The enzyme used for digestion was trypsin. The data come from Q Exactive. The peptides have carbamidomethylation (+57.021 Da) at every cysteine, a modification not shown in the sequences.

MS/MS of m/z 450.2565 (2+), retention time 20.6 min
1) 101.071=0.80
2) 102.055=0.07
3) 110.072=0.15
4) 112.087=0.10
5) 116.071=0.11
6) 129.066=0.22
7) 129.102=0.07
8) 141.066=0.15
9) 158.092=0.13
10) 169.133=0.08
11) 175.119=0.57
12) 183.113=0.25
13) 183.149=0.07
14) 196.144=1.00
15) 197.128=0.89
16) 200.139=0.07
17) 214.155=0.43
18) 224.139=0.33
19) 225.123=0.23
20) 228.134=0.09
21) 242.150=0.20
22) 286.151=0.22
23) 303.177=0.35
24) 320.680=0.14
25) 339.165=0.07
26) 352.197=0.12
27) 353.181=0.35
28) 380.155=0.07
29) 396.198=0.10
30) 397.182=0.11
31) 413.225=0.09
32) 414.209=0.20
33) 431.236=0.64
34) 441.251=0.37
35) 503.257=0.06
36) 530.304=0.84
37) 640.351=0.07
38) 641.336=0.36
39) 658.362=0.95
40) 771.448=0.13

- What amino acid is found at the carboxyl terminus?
  The residue is arginine (R).

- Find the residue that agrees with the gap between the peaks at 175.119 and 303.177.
  The residue mass of glutamine (Q) is 128.059, which matches the gap of 128.058.

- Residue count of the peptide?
  The peptide is 7 residues long.

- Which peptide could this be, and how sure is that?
  QLQVQQR - firm, 99%

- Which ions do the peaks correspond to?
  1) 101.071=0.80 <a1>
2) 102.055=0.07 <unknown>
3) 110.072=0.15 <unknown>
4) 112.087=0.10 <R-NH3 immonium>
5) 116.071=0.11 <unknown>
6) 129.066=0.22 <unknown>
7) 129.102=0.07 <unknown>
8) 141.066=0.15 <unknown>
9) 158.092=0.13 <y1-NH3>
10) 169.133=0.08 <unknown>
11) 175.119=0.57 <y1>
12) 183.113=0.25 <unknown>
13) 183.149=0.07 <unknown>
14) 196.144=1.00 <unknown>
15) 197.128=0.89 <unknown>
16) 200.139=0.07 <internal QV-CO>
17) 214.155=0.43 <a2>
18) 224.139=0.33 <b2-H2O>
19) 225.123=0.23 <b2-NH3>
20) 228.134=0.09 <internal QV>
21) 242.150=0.20 <b2>
22) 286.151=0.22 <y2-NH3>
23) 303.177=0.35 <y2>
24) 320.680=0.14 <unknown>
25) 339.165=0.07 <unknown>
26) 352.197=0.12 <b3-H2O>
27) 353.181=0.35 <b3-NH3>
28) 380.155=0.07 <unknown>
29) 396.198=0.10 <unknown>
30) 397.182=0.11 <unknown>
31) 413.225=0.09 <y3-H2O>
32) 414.209=0.20 <y3-NH3>
33) 431.236=0.64 <y3>
34) 441.251=0.37 <precursor-H2O++>
35) 503.257=0.06 <unknown>
36) 530.304=0.84 <y4>
37) 640.351=0.07 <unknown>
38) 641.336=0.36 <y5-NH3>
39) 658.362=0.95 <y5>
40) 771.448=0.13 <y6>

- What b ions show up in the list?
  b2.

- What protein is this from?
  Outer membrane efflux protein (Synpcc7942_1761, Q31MC8), residues 161 to 167; it is shared, with other genes numbering 1.

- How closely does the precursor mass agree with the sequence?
  The expected m/z is 450.2565, making the error 0.0 ppm.

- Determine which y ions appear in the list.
  y1, y2, y3, y4, y5 and y6.